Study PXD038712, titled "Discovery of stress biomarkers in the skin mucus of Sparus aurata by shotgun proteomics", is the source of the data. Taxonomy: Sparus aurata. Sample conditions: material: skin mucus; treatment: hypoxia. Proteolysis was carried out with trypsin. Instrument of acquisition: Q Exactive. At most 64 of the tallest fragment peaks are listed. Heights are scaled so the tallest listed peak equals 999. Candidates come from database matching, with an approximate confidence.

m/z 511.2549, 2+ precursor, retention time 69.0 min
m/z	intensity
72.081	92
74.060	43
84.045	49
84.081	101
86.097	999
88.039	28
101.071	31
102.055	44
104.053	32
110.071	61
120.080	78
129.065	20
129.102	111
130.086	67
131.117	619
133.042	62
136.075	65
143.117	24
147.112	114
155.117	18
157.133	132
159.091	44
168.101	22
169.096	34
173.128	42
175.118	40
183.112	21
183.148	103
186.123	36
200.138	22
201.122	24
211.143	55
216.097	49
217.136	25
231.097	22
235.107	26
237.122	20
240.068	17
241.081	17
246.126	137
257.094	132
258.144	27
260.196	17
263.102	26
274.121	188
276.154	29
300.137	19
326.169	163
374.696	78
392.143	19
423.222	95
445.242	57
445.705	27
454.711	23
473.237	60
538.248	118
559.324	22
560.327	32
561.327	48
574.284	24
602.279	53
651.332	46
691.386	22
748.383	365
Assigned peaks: y1 +K 147.112 | y2 +E 276.154 | y3 +F 423.222 | y4 +D 538.248 | y5 +I 651.332 | y5++ 326.169 | y6 +P 748.383 | y6++ 374.696 | y7++ +C(+57.02) 454.711 | b2 +LC(+57.02) 274.121 | y1-H2O 129.102 | y1-NH3 130.086 | y2-H2O 258.144 | y7-H2O++ 445.705 | a2 246.126 | internal-PI-CO 183.148 | internal-PI 211.143 | internal-DF-CO 235.107 | internal-DF 263.102 | internal-DFE 392.143 | internal-PIDF 473.237 | internal-PIDFE 602.279 | imm E-H2O 84.045 | imm K-NH3 84.081 | imm L/I 86.097 | imm D 88.039 | imm E 102.055 | imm F 120.080 | imm C(cam) 133.042
Likeliest peptide: LC(+57.02)PIDFEK
Est. probability: 99%
Mods: carbamidomethylation on C2
Molecular formula: C46H72N10O14S
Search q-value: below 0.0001
From protein: E1 ubiquitin-activating enzyme (uba1, A0A671UQN0)
Residues: 876-883
Measured neutral mass: 1020.495 Da